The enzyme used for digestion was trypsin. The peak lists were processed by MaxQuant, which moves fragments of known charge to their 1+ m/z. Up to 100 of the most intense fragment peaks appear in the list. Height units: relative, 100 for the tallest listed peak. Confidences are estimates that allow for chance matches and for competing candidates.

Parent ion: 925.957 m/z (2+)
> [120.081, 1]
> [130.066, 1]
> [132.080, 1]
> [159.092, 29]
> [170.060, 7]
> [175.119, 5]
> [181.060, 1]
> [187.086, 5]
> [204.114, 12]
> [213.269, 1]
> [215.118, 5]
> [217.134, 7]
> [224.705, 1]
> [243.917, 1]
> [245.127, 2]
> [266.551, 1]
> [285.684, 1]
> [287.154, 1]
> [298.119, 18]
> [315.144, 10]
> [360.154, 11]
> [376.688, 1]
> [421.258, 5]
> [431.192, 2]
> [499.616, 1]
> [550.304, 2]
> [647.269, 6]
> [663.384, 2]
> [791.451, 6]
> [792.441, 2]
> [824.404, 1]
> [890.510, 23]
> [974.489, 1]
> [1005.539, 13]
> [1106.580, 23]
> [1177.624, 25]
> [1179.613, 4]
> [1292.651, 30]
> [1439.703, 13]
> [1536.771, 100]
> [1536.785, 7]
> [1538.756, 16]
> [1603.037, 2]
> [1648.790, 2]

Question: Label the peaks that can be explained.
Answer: 175.119 is y_1 +R, 421.258 is y_3 +FV, 550.304 is y_4 +E, 663.384 is y_5 +L, 791.451 is y_6 +Q, 890.510 is y_7 +V, 1005.539 is y_8 +D, 1106.580 is y_9 +T, 1177.624 is y_10 +A, 1292.651 is y_11 +D, 1439.703 is y_12 +F, 1536.771 is y_13 +P, 315.144 is b_2 +WQ, 824.404 is y_14-NH3²⁺, 298.119 is b_2-NH3, 287.154 is a_2, 217.134 is int(PF-CO), 245.127 is int(PF), 360.154 is int(PFD), 431.192 is int(PFDA), 647.269 is int(PFDATD), 120.081 is imm(F), 159.092 is imm(W)

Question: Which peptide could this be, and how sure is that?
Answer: WQPFDATDVQLEFVR (confident)